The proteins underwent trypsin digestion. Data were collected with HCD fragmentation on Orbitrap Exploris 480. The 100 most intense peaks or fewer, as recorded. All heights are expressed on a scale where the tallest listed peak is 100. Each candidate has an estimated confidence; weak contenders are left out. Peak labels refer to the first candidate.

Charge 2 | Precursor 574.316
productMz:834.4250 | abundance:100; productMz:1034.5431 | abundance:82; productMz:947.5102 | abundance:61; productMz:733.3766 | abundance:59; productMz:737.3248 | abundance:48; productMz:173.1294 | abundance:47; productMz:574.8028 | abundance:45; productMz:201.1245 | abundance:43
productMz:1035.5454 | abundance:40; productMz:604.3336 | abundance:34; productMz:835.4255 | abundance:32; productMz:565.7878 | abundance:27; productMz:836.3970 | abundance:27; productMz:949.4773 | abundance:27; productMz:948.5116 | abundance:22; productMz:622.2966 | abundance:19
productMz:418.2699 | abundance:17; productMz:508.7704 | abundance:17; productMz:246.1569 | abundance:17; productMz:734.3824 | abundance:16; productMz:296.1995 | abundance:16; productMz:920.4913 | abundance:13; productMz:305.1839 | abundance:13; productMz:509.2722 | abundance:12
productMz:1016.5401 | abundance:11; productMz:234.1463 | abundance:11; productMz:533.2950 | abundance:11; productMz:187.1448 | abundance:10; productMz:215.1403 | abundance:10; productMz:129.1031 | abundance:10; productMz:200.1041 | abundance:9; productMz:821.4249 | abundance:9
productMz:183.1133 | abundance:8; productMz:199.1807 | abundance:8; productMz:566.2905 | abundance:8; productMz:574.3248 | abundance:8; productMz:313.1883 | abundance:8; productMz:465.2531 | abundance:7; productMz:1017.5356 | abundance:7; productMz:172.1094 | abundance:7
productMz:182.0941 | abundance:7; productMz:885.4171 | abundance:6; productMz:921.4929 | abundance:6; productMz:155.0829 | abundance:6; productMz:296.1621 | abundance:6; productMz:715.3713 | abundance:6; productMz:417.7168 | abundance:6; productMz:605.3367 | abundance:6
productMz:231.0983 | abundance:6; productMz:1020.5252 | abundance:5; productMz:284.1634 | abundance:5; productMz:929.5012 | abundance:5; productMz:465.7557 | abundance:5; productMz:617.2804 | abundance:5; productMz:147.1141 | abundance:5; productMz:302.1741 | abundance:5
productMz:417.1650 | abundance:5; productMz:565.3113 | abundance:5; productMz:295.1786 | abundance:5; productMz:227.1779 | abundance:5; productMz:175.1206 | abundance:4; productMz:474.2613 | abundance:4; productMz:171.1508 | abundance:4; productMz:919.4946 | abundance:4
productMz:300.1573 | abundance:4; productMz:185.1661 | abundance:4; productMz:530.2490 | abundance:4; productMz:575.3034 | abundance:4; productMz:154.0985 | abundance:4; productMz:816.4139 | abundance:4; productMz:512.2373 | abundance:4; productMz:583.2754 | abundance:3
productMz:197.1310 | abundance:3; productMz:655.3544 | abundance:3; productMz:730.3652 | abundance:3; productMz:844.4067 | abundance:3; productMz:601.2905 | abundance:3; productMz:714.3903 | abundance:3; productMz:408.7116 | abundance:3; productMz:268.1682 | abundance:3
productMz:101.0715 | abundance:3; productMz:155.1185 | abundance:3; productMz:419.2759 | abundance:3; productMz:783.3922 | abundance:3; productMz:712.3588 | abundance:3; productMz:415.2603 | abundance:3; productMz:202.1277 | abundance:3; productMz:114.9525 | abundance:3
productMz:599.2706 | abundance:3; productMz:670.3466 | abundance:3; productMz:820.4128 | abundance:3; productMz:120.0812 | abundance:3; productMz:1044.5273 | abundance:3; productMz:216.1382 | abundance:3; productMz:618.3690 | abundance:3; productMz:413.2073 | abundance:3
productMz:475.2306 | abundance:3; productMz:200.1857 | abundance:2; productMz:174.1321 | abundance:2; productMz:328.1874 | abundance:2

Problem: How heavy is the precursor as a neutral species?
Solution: With 1.00728 as the proton mass, (m/z − 1.00728) × 2 = 1146.617 Da.

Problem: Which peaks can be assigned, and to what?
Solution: [(129.1031, "y1-18"), (147.1141, "y1"), (173.1294, "a2"), (174.1321, "a2+i"), (183.1133, "b2-18"), (187.1448, "internal LT-28"), (197.1310, "internal LT-18"), (201.1245, "b2"), (202.1277, "b2+i"), (215.1403, "internal LT"), (216.1382, "y2-18"), (231.0983, "internal TE"), (234.1463, "y2"), (284.1634, "internal SLT-18"), (296.1995, "b3-18"), (300.1573, "internal ADL"), (302.1741, "internal SLT"), (305.1839, "y3"), (408.7116, "y8-18^2"), (415.2603, "b4"), (417.1650, "internal TEAD"), (417.7168, "y8^2"), (418.2699, "y4"), (419.2759, "y4+i"), (465.2531, "y9-18^2"), (465.7557, "y9-18^2+i"), (474.2613, "y9^2"), (508.7704, "y10-18^2"), (509.2722, "y10-18^2+i"), (533.2950, "y5"), (565.3113, "precursor-18^2"), (604.3336, "y6"), (605.3367, "y6+i"), (712.3588, "b7-18"), (715.3713, "y7-18"), (730.3652, "b7"), (733.3766, "y7"), (734.3824, "y7+i"), (816.4139, "y8-18"), (834.4250, "y8"), (835.4255, "y8+i"), (929.5012, "y9-18"), (947.5102, "y9"), (948.5116, "y9+i"), (1016.5401, "y10-18"), (1017.5356, "y10-18+i"), (1034.5431, "y10"), (1035.5454, "y10+i")]

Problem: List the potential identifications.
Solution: ISLTEADLASK
Match confidence: near certain
Alternatives: none
Likely co-fragmented peptide: QALVDFNDAR (2+), giving y1 175.1206, b2 200.1041, y2 246.1569, b3 313.1883, y4 475.2306, y5 622.2966, y6 737.3248, y7 836.3970, y8 949.4773